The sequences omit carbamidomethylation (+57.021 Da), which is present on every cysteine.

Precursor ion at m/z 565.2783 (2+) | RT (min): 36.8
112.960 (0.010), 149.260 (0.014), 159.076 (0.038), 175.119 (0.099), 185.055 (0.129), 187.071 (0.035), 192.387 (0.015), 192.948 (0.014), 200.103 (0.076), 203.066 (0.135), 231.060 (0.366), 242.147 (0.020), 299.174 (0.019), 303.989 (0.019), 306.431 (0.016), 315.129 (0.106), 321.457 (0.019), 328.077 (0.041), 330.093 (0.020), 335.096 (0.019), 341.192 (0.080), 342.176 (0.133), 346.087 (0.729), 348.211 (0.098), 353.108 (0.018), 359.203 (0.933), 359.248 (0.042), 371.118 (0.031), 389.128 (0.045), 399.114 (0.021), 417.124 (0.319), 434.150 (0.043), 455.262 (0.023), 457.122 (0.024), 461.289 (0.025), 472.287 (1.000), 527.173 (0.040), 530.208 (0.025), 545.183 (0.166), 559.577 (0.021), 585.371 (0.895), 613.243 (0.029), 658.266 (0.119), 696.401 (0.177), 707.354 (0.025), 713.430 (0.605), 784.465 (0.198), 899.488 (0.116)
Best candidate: DDDAQILPSR
Est. probability: 99%
Monoisotopic mass: 1128.5411 Da; Intensity explained: 92%; Cleavages seen: 7 of 9; Protein's organism: Homo sapiens; Precursor neutral mass: 1128.542 Da; Residues the ladder does not order: P8-S9
Fragment ions:
175.119 → y1 +R
359.203 → y3 +PS
472.287 → y4 +L
585.371 → y5 +I
713.430 → y6 +Q
784.465 → y7 +A
899.488 → y8 +D
231.060 → b2 +DD
346.087 → b3 +D
417.124 → b4 +A
545.183 → b5 +Q
658.266 → b6 +I
341.192 → y3-H2O
342.176 → y3-NH3
455.262 → y4-NH3
696.401 → y6-NH3
348.211 → y6-H2O^2
328.077 → b3-H2O
399.114 → b4-H2O
527.173 → b5-H2O
203.066 → a2
389.128 → a4
159.076 → internal-DA-CO
187.071 → internal-DA
200.103 → internal-AQ
242.147 → internal-QI
315.129 → internal-DAQ

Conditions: The sample under study is from Homo sapiens. The experiment used HCD for fragmentation.